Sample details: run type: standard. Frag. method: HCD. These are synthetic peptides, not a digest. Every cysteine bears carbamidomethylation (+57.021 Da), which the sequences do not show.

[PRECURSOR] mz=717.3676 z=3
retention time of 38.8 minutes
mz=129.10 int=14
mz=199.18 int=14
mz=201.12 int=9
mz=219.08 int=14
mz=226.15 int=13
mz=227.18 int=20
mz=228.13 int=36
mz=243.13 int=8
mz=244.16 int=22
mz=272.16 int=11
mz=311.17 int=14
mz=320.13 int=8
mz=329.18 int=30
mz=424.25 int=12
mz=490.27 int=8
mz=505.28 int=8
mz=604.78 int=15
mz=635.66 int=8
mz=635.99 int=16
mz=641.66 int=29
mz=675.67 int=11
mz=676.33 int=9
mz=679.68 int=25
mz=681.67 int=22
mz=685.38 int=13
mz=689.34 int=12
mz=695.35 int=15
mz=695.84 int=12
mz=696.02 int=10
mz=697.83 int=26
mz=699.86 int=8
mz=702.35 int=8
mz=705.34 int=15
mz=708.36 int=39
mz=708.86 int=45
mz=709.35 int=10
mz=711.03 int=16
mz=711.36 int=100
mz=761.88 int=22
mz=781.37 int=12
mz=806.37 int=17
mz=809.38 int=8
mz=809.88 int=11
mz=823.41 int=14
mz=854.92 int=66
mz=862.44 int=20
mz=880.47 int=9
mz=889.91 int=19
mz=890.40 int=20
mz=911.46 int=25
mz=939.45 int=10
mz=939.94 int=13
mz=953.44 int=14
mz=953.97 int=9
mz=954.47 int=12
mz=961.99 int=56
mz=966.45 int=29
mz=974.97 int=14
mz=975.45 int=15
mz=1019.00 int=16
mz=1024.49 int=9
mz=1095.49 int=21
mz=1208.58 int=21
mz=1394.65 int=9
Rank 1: LNTIWKPKSEFGEDNFPK
Estimated confidence: near certain
Other contenders: -
Formula: C100H148N24O29 | Precursor mass error: -1.6 ppm | Intensity explained: 49% | Backbone bonds with an ion: 10 of 17 | Order not fixed by the main ion series: P7-E10, G12-D14, N15-F16, P17-K18
Ions assigned:
244.16 y2+
505.28 y4+
806.37 y7+
953.44 y8+
1394.65 y12+
697.83 y12++
761.88 y13++
854.92 y14++
911.46 y15++
961.99 y16++
641.66 y16+++
1019.00 y17++
679.68 y17+++
228.13 b2+
329.18 b3+
823.41 b14++
953.97 b16++
129.10 y1-H2O+
226.15 y2-H2O+
311.17 b3-H2O+
424.25 b4-H2O+
711.36 p-H2O+++
954.47 b16++ isotope